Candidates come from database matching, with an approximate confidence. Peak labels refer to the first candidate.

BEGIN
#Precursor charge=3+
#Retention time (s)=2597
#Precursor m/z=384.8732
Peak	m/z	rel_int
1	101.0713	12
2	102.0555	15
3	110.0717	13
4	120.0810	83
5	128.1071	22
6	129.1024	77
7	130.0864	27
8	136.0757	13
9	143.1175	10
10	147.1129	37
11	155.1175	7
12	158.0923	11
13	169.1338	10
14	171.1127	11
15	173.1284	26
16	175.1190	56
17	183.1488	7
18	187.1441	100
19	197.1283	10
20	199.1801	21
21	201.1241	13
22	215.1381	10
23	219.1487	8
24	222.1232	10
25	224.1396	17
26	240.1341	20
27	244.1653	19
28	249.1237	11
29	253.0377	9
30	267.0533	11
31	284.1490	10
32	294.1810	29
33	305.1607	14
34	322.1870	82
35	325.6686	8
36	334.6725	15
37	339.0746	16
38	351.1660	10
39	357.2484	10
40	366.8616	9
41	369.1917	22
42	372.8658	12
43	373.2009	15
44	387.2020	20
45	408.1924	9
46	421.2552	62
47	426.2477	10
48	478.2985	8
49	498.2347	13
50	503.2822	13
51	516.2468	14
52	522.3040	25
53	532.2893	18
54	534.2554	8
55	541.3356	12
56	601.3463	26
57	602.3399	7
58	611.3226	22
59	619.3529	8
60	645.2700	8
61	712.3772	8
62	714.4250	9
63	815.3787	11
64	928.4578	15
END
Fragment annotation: a1 at 102.06; immonium F at 120.08; y1-NH3 at 158.09; y1 at 175.12; b2-H2O at 240.13; y2-NH3 at 305.16; y2 at 322.19; b3-H2O at 387.20; y3 at 421.26; y8-H2O++ at 503.28; b4-H2O at 516.25; y4 at 522.30; b4 at 534.26; y5-H2O at 601.35; y5 at 619.35
Top candidate: EKFEPTVFR
ID confidence: 99%
Modifications: none | Formula: C54H81N13O15 | Calculated monoisotopic mass: 1151.5975 Da | Error: +0.2 ppm | Intensity explained: 36% | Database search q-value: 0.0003 | From protein: eIF5-mimic protein 1 (Bzw2, Q91VK1) | Protein positions: 23-31 | Taxon: Mus musculus | Observed mass: 1151.598 Da | Stretches of unproven order: E1-E4

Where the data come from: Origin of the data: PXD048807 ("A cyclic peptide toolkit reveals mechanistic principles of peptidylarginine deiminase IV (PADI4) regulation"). The sample is from Mus musculus. Sample conditions: strain: E14 mouse embryonic stem cells; material: cell lysate; genotype: stable expression of human PADI4; extract: cyclic peptide pull-down. Proteolysis: trypsin. Fragmentation was carried out by HCD, with Q Exactive as the instrument.